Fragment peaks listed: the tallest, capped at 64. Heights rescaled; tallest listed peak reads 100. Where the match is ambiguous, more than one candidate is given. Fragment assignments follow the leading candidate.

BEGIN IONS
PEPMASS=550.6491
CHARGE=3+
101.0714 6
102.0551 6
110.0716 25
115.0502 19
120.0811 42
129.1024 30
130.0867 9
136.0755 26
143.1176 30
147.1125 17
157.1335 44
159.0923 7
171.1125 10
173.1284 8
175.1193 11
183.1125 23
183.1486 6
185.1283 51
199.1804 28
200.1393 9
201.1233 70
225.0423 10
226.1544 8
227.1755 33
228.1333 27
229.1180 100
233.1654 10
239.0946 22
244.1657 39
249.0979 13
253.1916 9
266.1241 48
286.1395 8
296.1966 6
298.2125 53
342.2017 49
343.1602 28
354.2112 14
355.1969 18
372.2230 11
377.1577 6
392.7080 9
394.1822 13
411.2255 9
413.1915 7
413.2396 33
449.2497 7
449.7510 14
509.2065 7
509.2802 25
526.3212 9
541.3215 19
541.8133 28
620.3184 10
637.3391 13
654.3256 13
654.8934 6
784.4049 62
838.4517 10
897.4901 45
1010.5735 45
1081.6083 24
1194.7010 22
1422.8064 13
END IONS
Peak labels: 147.1125: y1 | 244.1657: y2 | 372.2230: y3 | 509.2802: y4 | 637.3391: y5 | 784.4049: y6 | 392.7080: y6^2 | 897.4901: y7 | 449.2497: y7^2 | 1010.5735: y8 | 1081.6083: y9 | 1194.7010: y10 | 1422.8064: y12 | 115.0502: b2 | 228.1333: b3 | 343.1602: b4 | 129.1024: y1-H2O | 130.0867: y1-NH3 | 226.1544: y2-H2O | 354.2112: y3-H2O | 355.1969: y3-NH3 | 620.3184: y5-NH3 | 200.1393: a3 | 286.1395: internal GLD | 298.2125: internal LLA | 342.2017: internal LDL | 394.1822: internal QHQ | 413.1915: internal FQH | 413.2396: internal DLLA | 101.0714: Imm-Q | 110.0716: Imm-H | 120.0811: Imm-F
Best candidate: GGLDLLALLFQHQPK
Assignment confidence: very high
Modified residues: none
Measured neutral mass: 1648.925 Da

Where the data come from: Protein cleavage by trypsin. MS/MS acquired on Q Exactive. These are deconvoluted peaks, so an ion of higher charge, the precursor included, can appear at its 1+ m/z.